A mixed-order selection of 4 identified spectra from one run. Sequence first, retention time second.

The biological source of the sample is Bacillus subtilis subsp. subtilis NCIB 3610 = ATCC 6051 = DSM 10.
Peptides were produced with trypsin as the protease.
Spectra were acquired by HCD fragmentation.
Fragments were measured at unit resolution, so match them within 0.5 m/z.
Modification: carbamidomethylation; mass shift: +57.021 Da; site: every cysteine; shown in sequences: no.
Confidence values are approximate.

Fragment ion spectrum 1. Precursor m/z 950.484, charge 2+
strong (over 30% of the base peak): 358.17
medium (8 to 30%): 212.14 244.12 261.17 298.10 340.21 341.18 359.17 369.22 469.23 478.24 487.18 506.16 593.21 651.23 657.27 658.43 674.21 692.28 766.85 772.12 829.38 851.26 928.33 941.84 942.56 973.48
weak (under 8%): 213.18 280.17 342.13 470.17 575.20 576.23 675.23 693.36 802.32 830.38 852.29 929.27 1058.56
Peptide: PSLAHSVHVEADGLEPNK (99%)
What each peak is:
244.12: y2-NH3
261.17: y2
280.17: b3-H2O
298.10: b3
340.21: y3-H2O
341.18: a4
358.17: y3
359.17: y3 iso1
369.22: b4
469.23: y4-H2O
478.24: a5
487.18: y4
506.16: b5
575.20: b6-H2O
576.23: b6-NH3
593.21: b6
657.27: y6
674.21: b7-H2O
692.28: b7
693.36: b7 iso1
766.85: y14++
802.32: y15++
829.38: b8
830.38: b8 iso1
928.33: b9
Recorded at 30.1 min

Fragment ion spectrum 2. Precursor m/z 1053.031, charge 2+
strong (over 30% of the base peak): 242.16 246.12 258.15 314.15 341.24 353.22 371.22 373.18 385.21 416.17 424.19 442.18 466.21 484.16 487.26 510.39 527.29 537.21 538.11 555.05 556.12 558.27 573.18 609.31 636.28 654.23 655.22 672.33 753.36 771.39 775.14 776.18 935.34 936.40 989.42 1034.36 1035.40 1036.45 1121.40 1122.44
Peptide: AEGTTLVVVNSVCGCAAGLAR (99%)
What each peak is:
246.12: y2
258.15: b3
416.17: y4
487.26: y5
558.27: y6
573.18: b6
654.23: b7-H2O
672.33: b7
753.36: b8-H2O
771.39: b8
935.34: y9
936.40: y9 iso1
1034.36: y10
1121.40: y11
Recorded at 45.5 min

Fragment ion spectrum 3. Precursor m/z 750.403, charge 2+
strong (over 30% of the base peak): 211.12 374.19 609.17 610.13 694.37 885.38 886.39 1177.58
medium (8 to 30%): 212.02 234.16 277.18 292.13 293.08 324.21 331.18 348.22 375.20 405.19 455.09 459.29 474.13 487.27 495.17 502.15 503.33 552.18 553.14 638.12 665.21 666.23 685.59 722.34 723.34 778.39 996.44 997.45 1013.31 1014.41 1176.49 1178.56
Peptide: IPLYQYLGGFNSK (99%)
What each peak is:
211.12: b2
234.16: y2
324.21: b3
331.18: y3-NH3
348.22: y3
459.29: a4
487.27: b4
495.17: y4
552.18: y5
609.17: y6
722.34: y7
778.39: b6
885.38: y8
996.44: y9-NH3
1176.49: y10
Recorded at 67.8 min

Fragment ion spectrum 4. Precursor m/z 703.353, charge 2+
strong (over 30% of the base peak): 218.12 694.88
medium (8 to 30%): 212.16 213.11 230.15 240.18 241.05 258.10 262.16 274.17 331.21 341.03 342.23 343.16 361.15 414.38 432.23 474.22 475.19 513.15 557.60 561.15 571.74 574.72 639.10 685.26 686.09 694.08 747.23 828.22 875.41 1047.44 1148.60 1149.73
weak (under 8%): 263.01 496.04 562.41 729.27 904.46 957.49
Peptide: QETGDKWETLAK (99%)
What each peak is:
218.12: y2
230.15: a2
240.18: b2-H2O
258.10: b2
331.21: y3
341.03: b3-H2O
342.23: b3-NH3
432.23: y4
496.04: y8++
513.15: b5-H2O
561.15: y5
574.72: y10++
729.27: y6-H2O
747.23: y6
828.22: b7-NH3
875.41: y7
957.49: b8-NH3
1047.44: y9
1148.60: y10
1149.73: y10 iso1
Recorded at 26.7 min